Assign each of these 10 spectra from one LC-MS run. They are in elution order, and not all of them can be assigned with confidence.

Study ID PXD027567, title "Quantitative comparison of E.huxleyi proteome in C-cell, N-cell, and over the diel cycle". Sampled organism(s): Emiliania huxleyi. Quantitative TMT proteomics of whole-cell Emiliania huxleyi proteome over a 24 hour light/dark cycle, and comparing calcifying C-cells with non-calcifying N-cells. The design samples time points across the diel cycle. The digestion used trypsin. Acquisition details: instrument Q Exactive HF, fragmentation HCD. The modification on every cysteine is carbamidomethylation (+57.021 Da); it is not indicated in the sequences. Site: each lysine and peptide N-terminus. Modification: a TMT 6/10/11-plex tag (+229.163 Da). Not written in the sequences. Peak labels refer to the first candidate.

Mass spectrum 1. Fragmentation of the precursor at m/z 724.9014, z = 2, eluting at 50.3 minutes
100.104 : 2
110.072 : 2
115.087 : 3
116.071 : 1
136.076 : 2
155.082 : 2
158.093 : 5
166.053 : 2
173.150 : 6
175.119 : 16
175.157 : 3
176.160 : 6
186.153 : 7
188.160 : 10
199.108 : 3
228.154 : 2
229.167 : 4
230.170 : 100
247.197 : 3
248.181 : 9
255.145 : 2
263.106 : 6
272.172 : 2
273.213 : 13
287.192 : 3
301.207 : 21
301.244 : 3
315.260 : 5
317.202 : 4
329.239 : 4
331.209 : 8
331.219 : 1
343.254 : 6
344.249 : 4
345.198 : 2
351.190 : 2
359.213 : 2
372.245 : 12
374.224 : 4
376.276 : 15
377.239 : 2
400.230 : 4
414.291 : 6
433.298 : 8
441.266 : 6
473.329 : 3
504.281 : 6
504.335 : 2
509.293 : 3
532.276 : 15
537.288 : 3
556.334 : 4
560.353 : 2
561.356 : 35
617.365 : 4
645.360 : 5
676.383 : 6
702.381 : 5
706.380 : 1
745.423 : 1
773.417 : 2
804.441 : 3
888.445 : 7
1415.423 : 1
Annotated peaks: 230.170 whole tag, 273.213 a_1, 301.207 b_1, 344.249 a_2, 372.245 b_2, 376.276 y_1, 433.298 y_2, 504.281 a_3, 504.335 y_3, 532.276 b_3, 561.356 y_4, 617.365 a_4, 645.360 b_4, 676.383 y_5, 702.381 b_5, 745.423 a_6, 773.417 b_6, 804.441 y_7, 888.445 b_7
Best match: AACIGAN[Deamidated]GAGK (99%)

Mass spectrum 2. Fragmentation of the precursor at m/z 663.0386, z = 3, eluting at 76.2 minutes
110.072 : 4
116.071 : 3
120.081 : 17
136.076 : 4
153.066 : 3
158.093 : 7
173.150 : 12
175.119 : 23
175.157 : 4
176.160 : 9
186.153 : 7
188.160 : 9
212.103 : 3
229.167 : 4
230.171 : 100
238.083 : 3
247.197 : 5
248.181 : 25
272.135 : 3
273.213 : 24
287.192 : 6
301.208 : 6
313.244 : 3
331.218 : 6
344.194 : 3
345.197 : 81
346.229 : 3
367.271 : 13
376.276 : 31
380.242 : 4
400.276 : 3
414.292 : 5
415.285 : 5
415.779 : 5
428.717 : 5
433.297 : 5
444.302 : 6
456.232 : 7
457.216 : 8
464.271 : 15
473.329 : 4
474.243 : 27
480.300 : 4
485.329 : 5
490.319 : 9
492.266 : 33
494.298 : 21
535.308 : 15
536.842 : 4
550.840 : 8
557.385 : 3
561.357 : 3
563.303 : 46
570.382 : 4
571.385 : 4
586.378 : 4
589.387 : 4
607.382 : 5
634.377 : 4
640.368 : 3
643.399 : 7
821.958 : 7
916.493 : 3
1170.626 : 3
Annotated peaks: 158.093 y_1-NH3, 175.119 y_1, 230.171 whole tag, 272.135 y_2-NH3, 345.197 b_1, 380.242 b_3 2+, 456.232 y_4-H2O, 457.216 y_4-NH3, 474.243 y_4, 494.298 b_5 2+, 550.840 b_6 2+, 586.378 int KVE, 607.382 b_7 2+, 643.399 int GKVE, 821.958 y_13 2+
Best match: N[Deamidated]GKVEIIANDQGNR (99%)

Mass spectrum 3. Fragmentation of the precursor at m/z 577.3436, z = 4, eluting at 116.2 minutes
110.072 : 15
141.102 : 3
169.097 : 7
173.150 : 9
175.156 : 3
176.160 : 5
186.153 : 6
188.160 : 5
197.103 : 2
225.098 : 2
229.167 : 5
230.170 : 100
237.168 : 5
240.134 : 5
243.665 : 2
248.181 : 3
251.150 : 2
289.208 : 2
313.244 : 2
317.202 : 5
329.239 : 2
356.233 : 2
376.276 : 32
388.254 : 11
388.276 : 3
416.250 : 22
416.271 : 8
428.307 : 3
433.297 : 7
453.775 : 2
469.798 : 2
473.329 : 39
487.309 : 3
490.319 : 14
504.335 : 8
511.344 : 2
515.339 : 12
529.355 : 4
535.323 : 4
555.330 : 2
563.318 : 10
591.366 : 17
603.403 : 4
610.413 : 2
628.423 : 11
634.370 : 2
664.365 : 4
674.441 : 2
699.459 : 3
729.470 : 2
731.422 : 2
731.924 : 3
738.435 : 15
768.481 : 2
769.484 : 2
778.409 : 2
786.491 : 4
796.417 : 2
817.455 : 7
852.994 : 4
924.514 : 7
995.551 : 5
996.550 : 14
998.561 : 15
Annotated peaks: 110.072 immonium H, 230.170 whole tag, 237.168 y_2 2+, 289.208 a_1, 317.202 b_1, 376.276 y_1, 388.276 a_2, 416.271 b_2, 473.329 y_2, 515.339 b_3, 610.413 b_4-H2O, 628.423 b_4, 699.459 b_5, 731.422 b_12 2+, 731.924 b_12 2+ iso1, 768.481 b_6-H2O, 769.484 b_6-H2O iso1, 786.491 b_6
Best match: SVVLASHLGRPDGN[Deamidated]VVPK picked at isotope +2 (70%); or SVVLASHLGRPDGNVVPK picked at isotope +3 (20%)
The 1 Da shift has two readings: isotope or deamidation.

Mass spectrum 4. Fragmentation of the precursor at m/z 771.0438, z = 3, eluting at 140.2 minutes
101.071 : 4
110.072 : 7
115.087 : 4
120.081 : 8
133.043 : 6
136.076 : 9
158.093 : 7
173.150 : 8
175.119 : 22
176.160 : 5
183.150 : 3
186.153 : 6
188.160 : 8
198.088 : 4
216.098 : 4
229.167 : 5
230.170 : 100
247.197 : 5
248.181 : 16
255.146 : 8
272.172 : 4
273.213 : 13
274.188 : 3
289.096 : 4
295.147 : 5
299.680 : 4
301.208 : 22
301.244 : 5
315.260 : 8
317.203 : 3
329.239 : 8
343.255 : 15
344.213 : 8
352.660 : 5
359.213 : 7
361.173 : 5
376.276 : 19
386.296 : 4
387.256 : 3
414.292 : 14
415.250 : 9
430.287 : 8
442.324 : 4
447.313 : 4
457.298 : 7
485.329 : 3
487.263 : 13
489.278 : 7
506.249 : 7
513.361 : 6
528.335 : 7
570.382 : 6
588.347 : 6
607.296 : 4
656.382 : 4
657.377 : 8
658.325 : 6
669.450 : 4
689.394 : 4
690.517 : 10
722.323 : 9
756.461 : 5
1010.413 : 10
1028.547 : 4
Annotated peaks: 101.071 immonium Q, 133.043 immonium C(cam), 158.093 y_1-NH3, 175.119 y_1, 230.170 whole tag, 274.188 y_2, 359.213 b_1, 489.278 y_4, 506.249 b_2, 588.347 y_5, 607.296 b_3, 658.325 b_4-CH4SO, 689.394 y_6, 722.323 b_4, 1010.413 b_6
Best match: EM[Oxidation]TDCQIVGDDLTVTNVR (99%)

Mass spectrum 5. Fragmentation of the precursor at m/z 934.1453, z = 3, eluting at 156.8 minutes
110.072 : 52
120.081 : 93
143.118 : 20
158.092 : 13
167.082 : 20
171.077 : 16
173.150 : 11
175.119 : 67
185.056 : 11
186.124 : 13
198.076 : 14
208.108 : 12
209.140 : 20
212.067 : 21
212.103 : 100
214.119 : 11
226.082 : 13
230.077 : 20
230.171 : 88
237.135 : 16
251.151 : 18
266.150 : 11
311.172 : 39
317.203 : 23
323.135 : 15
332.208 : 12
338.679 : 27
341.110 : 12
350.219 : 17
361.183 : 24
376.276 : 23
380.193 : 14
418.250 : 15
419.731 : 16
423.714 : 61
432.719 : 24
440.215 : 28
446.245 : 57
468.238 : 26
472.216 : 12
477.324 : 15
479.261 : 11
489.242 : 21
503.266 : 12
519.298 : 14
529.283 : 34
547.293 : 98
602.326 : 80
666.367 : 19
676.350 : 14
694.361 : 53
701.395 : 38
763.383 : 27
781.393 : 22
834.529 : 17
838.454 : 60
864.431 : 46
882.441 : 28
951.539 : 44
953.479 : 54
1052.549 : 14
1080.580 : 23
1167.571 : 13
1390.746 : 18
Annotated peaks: 110.072 immonium H, 120.081 immonium F, 158.092 y_1-NH3, 175.119 y_1, 186.124 int NV-CO, 209.140 int HV-CO, 212.103 int PN, 214.119 int NV, 230.077 int DN, 230.171 whole tag, 237.135 int HV, 251.151 int IH, 311.172 int PNV, 317.203 b_1, 350.219 int IHV, 361.183 y_3, 380.193 int EIH, 418.250 a_2, 419.731 y_7 2+, 440.215 int PNVE, 446.245 b_2, 472.216 y_4-NH3, 479.261 int VEIH, 489.242 y_4, 519.298 a_3, 529.283 b_3-H2O, 547.293 b_3, 602.326 y_5, 666.367 a_4, 676.350 b_4-H2O, 694.361 b_4, 701.395 y_6, 763.383 b_5-H2O, 781.393 b_5, 838.454 y_7, 864.431 b_6-H2O, 882.441 b_6, 951.539 y_8, 953.479 b_7, 1052.549 b_8, 1080.580 y_9, 1167.571 b_9, 1390.746 y_12
Best match: SETFSTAVDNQPNVEIHVLQGER picked at isotope +1 (99%)

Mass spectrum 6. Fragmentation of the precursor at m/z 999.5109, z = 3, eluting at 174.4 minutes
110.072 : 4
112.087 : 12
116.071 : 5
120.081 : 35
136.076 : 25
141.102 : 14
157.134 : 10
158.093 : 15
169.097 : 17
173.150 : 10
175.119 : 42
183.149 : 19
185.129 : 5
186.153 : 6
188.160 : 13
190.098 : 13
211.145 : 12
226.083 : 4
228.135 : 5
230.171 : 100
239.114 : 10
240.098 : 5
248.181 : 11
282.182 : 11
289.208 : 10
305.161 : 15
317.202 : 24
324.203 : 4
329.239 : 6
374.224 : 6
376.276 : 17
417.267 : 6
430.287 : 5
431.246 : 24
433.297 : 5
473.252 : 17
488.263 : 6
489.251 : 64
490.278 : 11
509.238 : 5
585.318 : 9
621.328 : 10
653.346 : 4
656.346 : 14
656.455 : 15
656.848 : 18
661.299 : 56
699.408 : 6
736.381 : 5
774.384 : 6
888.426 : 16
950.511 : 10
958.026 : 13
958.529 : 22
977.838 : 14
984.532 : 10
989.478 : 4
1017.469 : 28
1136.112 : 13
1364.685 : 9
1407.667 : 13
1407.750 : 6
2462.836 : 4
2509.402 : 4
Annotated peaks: 112.087 immonium R-NH3, 120.081 immonium F, 136.076 immonium Y, 158.093 y_1-NH3, 175.119 y_1, 230.171 whole tag, 282.182 int PIA, 289.208 a_1, 305.161 y_2-NH3, 317.202 b_1, 374.224 b_2, 473.252 y_4-NH3, 489.251 b_3, 490.278 y_4, 653.346 y_5, 661.299 b_5, 736.381 y_6-CH4SO, 774.384 b_6, 888.426 b_7, 950.511 y_8-CH4SO, 977.838 precursor-CH4SO 3+, 989.478 a_8, 1017.469 b_8, 1364.685 y_12-CH4SO
Best match: SGDGDLNEPIAIRPTSETIM[Oxidation]YPAFR picked at isotope +1 (85%)

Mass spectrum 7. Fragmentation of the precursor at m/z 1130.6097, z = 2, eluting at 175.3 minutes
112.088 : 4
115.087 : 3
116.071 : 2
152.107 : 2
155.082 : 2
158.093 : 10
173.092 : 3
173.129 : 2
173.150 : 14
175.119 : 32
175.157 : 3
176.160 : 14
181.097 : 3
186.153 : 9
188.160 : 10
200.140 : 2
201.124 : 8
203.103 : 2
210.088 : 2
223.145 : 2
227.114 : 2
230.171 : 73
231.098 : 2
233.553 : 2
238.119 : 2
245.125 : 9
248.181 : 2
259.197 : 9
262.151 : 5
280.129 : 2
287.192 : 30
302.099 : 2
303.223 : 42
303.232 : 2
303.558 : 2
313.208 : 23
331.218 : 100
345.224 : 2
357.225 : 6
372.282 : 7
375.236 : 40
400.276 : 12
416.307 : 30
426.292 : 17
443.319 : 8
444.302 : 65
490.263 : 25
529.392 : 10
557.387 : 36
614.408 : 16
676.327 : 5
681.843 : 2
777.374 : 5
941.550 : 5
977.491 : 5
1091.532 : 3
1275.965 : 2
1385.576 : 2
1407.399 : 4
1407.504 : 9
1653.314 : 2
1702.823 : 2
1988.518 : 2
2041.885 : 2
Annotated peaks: 112.088 immonium R-NH3, 155.082 int GP, 158.093 y_1-NH3, 173.092 int TA, 173.129 int SI-CO, 175.119 y_1, 201.124 int SI, 203.103 int TE-CO, 230.171 whole tag, 231.098 int TE, 245.125 y_2-NH3, 262.151 y_2, 302.099 int ADD, 303.223 a_1, 331.218 b_1, 357.225 y_3-H2O, 375.236 y_3, 416.307 a_2, 426.292 b_2-H2O, 444.302 b_2, 490.263 y_4, 529.392 a_3, 557.387 b_3, 614.408 b_4, 676.327 y_6, 777.374 y_7, 941.550 b_7, 977.491 y_9, 1091.532 y_10, 1702.823 y_16
Best match: TILGPTENINSITADDISR picked at isotope +1 (99%)

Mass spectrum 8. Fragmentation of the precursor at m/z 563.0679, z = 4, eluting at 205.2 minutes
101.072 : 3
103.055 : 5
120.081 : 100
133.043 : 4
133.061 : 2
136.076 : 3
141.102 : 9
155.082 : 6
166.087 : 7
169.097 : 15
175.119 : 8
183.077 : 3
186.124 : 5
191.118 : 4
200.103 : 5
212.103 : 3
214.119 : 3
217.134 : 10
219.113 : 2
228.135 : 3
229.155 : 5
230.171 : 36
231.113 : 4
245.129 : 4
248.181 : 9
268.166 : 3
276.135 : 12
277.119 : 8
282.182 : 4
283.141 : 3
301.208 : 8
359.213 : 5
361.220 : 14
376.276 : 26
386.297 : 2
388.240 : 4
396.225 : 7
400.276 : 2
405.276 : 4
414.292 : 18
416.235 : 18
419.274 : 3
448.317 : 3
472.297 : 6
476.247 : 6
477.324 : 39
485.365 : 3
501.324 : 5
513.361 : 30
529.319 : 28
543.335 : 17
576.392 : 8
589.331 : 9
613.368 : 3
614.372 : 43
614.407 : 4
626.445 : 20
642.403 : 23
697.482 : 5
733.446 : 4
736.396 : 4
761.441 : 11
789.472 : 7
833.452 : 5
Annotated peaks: 120.081 immonium F, 133.043 immonium C(cam), 230.171 whole tag, 282.182 int PAI, 376.276 y_1, 388.240 a_2, 396.225 int PAIN, 416.235 b_2, 477.324 y_2, 501.324 a_3, 529.319 b_3, 576.392 y_3, 614.407 a_4, 642.403 b_4, 789.472 b_5
Best match: GELLFPAINVNDCVTK picked at isotope +1 (90%)

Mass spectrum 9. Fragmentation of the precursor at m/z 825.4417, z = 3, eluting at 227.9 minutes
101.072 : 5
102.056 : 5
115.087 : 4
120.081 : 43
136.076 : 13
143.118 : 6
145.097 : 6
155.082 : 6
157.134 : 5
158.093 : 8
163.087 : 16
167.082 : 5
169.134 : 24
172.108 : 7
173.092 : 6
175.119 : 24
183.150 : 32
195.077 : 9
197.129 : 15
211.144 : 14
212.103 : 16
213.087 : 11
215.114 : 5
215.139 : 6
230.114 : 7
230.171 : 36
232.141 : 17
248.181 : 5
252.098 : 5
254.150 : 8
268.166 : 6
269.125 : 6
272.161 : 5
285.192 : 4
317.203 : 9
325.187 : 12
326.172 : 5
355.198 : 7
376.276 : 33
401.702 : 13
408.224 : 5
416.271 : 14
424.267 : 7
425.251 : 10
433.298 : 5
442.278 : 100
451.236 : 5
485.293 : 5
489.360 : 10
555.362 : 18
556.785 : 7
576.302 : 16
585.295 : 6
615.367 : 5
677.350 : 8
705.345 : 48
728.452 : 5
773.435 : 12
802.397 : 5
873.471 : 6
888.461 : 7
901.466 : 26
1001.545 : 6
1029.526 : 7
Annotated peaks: 101.072 immonium Q, 102.056 immonium E, 145.097 int TA-CO, 155.082 int TA-H2O, 158.093 y_1-NH3, 169.134 int PV-CO, 173.092 int TA, 175.119 y_1, 183.150 int IP-CO, 197.129 int PV, 211.144 int IP, 212.103 int QT-H2O, 215.114 y_2-NH3, 215.139 int IT, 230.114 int QT, 230.171 whole tag, 232.141 y_2, 254.150 int TGI-H2O, 268.166 int PIG, 272.161 int TGI, 317.203 b_1, 325.187 int PVQ, 326.172 int EPV, 416.271 b_2, 424.267 y_4-H2O, 425.251 y_4-NH3, 442.278 y_4, 555.362 y_5, 576.302 b_3, 677.350 a_4, 705.345 b_4, 773.435 y_7, 802.397 b_5, 873.471 a_6, 888.461 y_8, 901.466 b_6, 1001.545 y_9, 1029.526 b_7
Best match: SVCEPVQTGITAIDSMIPIGR picked at isotope +1 (99%)

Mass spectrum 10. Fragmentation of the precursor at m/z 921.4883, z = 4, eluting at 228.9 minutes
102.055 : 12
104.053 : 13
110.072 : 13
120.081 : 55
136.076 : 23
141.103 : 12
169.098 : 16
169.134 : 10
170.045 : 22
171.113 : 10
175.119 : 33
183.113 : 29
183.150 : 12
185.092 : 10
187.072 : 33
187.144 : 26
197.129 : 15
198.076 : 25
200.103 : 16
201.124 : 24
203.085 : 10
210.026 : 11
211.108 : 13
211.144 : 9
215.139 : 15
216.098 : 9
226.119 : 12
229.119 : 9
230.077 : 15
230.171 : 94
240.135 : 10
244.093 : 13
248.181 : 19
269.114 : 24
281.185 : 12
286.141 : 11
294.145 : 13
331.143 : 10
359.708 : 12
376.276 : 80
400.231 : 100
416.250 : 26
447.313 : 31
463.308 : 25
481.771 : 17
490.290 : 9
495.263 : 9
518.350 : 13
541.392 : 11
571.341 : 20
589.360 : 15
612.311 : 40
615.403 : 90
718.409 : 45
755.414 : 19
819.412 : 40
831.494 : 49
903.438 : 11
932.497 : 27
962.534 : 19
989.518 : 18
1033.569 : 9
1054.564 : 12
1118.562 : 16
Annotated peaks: 102.055 immonium E, 104.053 immonium M, 110.072 immonium H, 230.171 whole tag, 240.135 int PAA, 244.093 int DGA, 286.141 int DLG, 376.276 y_1, 447.313 y_2, 490.290 b_2, 518.350 y_3, 589.360 b_3, 615.403 y_4, 755.414 b_5-CH4SO, 819.412 b_5, 932.497 b_6, 989.518 b_7, 1054.564 b_8-CH4SO, 1118.562 b_8
Best match: M[Oxidation]LVDDLGEVTITNDGATILDQLEVEHPAAK picked at isotope +1 (50%); or M[Oxidation]LVDDLGEVTITN[Deamidated]DGATILDQLEVEHPAAK (30%); or M[Oxidation]LVDDLGEVTITNDGATILDQ[Deamidated]LEVEHPAAK (5%)
The 1 Da shift has two readings: isotope or deamidation.